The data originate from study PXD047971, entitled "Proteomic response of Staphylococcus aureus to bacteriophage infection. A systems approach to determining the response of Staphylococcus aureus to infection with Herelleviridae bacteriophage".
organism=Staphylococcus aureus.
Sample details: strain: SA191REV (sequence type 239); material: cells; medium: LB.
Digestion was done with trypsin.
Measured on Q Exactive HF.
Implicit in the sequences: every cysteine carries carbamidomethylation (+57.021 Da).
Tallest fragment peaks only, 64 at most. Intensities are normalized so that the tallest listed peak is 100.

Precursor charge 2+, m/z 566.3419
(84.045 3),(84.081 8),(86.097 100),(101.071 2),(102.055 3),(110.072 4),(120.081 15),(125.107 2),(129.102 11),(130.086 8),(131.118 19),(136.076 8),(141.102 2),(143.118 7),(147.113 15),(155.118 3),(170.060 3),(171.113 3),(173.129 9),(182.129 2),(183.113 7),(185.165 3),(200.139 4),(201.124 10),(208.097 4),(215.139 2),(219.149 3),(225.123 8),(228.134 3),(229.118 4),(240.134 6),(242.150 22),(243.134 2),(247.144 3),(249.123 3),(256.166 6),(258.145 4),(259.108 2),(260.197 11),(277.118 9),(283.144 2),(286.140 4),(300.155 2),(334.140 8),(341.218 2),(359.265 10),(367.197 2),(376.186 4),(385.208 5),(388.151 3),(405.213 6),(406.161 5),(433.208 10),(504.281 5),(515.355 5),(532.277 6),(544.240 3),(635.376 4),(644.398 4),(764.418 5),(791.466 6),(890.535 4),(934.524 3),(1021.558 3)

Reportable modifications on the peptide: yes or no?
No modifications to list.

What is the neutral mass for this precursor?
Subtract 1.00728 from the m/z and multiply the result by 2: 1130.669 Da.

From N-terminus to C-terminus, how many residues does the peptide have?
10 residues in total.

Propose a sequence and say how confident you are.
IQVFEGVVIK, secure, 99%

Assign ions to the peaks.
  147.113 y1
  260.197 y2
  359.265 y3
  515.355 y5
  644.398 y6
  791.466 y7
  890.535 y8
  242.150 b2
  341.218 b3
  129.102 y1-H2O
  130.086 y1-NH3
  225.123 b2-NH3
  200.139 int QV-CO
  219.149 int VF-CO
  228.134 int QV
  247.144 int VF
  249.123 int FE-CO
  256.166 int GVV
  259.108 int FE-H2O
  277.118 int FE
  286.140 int EGV
  334.140 int FEG
  376.186 int VFE
  385.208 int EGVV
  433.208 int VFEG
  84.045 immonium E-H2O
  84.081 immonium K-NH3
  86.097 immonium L/I
  101.071 immonium Q
  102.055 immonium E
  120.081 immonium F

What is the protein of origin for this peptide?
Large ribosomal subunit protein bL19 (rplS, A0A0D1I5G9), residues 42 to 51.

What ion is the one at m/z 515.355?
m/z 515.355 is y5: the last 5 residues (GVVIK), charge 1+.

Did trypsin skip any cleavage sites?
Zero.